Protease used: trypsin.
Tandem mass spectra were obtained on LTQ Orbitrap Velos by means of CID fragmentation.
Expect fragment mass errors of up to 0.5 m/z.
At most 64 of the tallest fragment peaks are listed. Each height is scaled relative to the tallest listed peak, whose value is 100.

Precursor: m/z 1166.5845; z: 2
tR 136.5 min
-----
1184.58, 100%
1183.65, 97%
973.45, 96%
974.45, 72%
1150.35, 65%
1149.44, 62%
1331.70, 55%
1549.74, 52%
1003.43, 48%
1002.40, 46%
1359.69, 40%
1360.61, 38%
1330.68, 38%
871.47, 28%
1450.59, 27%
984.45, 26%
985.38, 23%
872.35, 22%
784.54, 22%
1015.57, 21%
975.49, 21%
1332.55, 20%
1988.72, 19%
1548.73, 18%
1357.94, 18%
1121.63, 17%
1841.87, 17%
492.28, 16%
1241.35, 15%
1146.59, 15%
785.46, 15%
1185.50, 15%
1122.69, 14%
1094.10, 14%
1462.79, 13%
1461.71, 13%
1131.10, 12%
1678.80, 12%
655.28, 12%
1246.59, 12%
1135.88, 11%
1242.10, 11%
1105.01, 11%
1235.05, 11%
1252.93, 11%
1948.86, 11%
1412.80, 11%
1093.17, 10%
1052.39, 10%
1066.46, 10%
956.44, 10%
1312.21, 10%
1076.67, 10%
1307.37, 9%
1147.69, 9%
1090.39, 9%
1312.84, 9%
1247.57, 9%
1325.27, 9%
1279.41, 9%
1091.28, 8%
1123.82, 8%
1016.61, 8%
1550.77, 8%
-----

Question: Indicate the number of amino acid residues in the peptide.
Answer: Its length is 17 residues.

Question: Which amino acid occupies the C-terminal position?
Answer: Residue: arginine (R).

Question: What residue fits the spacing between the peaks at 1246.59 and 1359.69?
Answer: The interval measures 113.10 and matches leucine or isoleucine (L/I), residue mass 113.08.

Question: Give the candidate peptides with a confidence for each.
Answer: (tmt)-DFYESMFPIPSQFELPR
Est. probability: 99%
Other contenders: nothing close

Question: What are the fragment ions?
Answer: [(492.28, "b2+"), (655.28, "b3+"), (871.47, "b5+"), (956.44, "y8-NH3+"), (973.45, "y8+"), (974.45, "y8+ M+1"), (984.45, "b6-H2O+"), (1002.40, "b6+"), (1149.44, "b7+"), (1183.65, "y10+"), (1246.59, "b8+"), (1247.57, "b8+ M+1"), (1330.68, "y11+"), (1359.69, "b9+"), (1360.61, "b9+ M+1"), (1461.71, "y12+"), (1462.79, "y12+ M+1"), (1548.73, "y13+")]

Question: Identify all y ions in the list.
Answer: y8, y10, y11, y12 and y13.

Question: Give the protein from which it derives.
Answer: N-acetylglucosamine-1-phosphotransferase subunits alpha/beta (Gnptab, Q69ZN6), residues 1149 to 1165.

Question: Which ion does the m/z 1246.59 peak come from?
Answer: At m/z 1246.59: b8+, corresponding to the first 8 residues (DFYESMFP), charge 1+.